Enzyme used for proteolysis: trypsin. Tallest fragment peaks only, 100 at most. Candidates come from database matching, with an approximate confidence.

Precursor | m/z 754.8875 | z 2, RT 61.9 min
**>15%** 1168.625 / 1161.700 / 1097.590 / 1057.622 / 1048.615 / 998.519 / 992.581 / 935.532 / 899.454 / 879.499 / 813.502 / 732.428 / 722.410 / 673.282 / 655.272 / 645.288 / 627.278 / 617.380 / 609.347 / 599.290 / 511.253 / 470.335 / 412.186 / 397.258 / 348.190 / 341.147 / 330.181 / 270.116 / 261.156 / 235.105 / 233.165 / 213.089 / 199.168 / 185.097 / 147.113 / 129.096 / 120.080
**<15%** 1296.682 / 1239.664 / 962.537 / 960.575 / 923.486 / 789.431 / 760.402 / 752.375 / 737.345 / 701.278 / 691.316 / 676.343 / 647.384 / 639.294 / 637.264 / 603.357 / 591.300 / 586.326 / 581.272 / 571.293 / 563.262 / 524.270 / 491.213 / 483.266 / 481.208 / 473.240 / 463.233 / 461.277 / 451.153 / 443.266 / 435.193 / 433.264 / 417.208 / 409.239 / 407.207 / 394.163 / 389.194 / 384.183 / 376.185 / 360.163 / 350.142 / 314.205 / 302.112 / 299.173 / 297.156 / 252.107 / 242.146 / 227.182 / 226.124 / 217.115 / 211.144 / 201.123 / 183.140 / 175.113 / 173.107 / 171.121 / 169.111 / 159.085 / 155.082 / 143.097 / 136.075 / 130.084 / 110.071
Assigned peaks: y1 +K 147.113, y3 +YV 409.239, y4 +D 524.270, y5 +N[Deamidated] 639.294, y6 +I 752.375, y7 +F 899.454, y8 +V 998.519, y9 +V 1097.590, y10 +A 1168.625, y11 +A 1239.664, y12 +G 1296.682, b2 +DP 213.089, b4 +GA 341.147, b5 +A 412.186, b6 +V 511.253, int PGAA 297.156, int GAAV 299.173, int FIN[Deamidated] 376.185, int FIN[Deamidated]D 491.213, F immonium 120.080, Y immonium 136.075
Suggested sequence: DPGAAVVFIN[Deamidated]DYVK [0.99]
Precursor mass error: +3.0 ppm
Explained intensity: 23%
Cleavages seen: 11 of 13
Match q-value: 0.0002
Stretches of unproven order: D1-P2, Y12-V13